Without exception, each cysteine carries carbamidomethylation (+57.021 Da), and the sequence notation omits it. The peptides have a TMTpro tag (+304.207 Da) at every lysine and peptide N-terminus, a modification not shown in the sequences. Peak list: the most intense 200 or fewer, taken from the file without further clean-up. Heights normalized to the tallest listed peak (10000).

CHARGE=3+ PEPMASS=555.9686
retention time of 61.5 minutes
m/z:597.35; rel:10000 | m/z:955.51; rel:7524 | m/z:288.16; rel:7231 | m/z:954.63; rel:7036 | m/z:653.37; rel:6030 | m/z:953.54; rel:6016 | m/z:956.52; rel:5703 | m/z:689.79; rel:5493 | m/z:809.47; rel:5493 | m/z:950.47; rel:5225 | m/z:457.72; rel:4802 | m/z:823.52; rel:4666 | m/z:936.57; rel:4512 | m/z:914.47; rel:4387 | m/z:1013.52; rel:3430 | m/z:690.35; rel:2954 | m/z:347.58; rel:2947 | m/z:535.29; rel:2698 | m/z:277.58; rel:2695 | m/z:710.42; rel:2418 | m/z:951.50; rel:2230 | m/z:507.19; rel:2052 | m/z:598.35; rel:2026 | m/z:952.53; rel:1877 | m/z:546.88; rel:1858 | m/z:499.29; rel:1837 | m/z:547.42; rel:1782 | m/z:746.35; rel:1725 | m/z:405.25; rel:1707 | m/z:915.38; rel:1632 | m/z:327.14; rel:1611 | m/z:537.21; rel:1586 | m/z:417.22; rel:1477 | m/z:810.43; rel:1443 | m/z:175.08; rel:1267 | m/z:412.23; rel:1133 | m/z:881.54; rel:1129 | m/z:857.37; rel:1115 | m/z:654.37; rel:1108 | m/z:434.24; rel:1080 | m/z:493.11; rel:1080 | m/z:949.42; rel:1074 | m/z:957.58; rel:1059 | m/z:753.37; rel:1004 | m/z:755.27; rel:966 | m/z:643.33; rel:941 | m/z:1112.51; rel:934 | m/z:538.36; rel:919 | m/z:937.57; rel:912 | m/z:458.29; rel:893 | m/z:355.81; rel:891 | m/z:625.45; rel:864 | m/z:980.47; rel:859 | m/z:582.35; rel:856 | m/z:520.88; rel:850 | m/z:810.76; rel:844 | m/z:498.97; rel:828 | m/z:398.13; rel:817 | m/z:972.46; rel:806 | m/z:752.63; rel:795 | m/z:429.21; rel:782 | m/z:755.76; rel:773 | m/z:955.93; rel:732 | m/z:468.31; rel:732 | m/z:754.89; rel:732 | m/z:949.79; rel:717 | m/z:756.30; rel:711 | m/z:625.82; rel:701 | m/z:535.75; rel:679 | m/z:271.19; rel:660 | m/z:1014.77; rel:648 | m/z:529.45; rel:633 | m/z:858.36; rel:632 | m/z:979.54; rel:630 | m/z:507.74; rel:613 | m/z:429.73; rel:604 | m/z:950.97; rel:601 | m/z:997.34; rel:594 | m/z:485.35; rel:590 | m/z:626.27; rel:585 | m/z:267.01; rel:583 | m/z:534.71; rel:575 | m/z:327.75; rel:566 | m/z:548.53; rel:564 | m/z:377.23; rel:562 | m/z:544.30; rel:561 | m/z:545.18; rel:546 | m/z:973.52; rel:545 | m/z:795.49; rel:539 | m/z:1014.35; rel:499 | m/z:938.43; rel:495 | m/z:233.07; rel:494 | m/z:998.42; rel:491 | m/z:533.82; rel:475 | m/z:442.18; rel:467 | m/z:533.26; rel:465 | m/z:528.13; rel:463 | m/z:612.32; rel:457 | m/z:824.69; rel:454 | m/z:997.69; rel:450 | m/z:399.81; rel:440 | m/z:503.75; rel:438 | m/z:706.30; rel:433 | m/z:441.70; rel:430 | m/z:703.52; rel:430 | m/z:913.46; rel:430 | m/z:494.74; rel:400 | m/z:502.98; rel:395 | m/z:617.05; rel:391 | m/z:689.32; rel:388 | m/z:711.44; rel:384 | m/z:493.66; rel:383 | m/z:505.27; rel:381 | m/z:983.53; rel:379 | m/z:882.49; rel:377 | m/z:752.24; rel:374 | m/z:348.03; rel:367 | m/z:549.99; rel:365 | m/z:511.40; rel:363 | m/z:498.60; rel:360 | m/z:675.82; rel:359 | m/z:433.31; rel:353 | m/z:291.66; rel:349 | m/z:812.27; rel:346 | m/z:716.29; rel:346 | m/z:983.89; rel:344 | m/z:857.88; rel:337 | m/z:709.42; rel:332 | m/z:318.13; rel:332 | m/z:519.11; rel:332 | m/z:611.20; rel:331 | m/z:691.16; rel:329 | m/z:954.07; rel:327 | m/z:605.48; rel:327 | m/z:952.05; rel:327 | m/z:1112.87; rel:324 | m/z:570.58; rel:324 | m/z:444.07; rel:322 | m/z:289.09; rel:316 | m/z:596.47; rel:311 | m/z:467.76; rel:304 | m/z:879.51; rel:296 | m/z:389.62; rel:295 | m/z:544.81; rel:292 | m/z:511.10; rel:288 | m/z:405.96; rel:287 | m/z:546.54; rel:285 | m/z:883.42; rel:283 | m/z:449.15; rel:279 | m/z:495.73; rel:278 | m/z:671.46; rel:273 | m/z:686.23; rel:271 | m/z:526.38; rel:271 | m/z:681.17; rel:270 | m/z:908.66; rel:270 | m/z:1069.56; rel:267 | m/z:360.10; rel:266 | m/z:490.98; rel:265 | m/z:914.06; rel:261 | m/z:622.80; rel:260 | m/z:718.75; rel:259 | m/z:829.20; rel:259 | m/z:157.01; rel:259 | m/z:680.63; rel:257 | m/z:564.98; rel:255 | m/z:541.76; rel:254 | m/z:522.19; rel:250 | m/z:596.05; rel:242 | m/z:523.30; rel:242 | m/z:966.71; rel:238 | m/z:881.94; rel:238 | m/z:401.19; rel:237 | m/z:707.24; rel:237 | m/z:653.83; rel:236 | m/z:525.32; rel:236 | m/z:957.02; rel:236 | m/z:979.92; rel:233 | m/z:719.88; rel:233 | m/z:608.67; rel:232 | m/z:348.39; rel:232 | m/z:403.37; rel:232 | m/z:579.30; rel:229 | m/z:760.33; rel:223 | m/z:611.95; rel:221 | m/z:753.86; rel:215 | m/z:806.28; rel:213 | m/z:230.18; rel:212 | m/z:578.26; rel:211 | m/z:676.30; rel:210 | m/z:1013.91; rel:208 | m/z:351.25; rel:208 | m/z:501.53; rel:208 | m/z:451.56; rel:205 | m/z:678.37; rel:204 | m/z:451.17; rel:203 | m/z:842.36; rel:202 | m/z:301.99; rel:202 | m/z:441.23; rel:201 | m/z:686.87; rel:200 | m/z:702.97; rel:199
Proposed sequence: EYPYGVVHEIR 99%
Molecular formula: C71[13C]7H117N17[15N]2O21 | Theoretical neutral mass: 1664.8847 Da | Intensity explained: 34% | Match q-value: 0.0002 | Protein: Viral protein TPX (KY5_3329c, A0A291QA24) | Location: 261-271 | Taxon: Streptomyces formicae | Residues the ladder does not order: none
Assigned peaks: 175.08 y1+, 288.16 y2+, 327.14 y5++, 405.25 y7++, 417.22 y3+, 434.24 b1+, 457.72 b5++, 507.19 b6++, 535.29 y9++, 597.35 b2+, 598.35 b2+ 13C, 625.45 b8++, 653.37 y5+, 689.79 b9++, 746.35 b10++, 809.47 y7+, 810.43 y7+ 13C, 857.37 b4+, 914.47 b5+, 915.38 b5+ 13C, 972.46 y8+, 973.52 y8+ 13C, 1013.52 b6+, 1069.56 y9+, 1112.51 b7+

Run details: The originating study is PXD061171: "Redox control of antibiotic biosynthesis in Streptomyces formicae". Sample source (organism): Streptomyces formicae. The sample: material: whole-cell biomass; medium: SFM agar; time: 5 days growth. The protein sample was treated with trypsin for digestion. Fragmentation: CID; instrument: Orbitrap Eclipse. Fragment masses are of low resolution, good to about 0.5 m/z.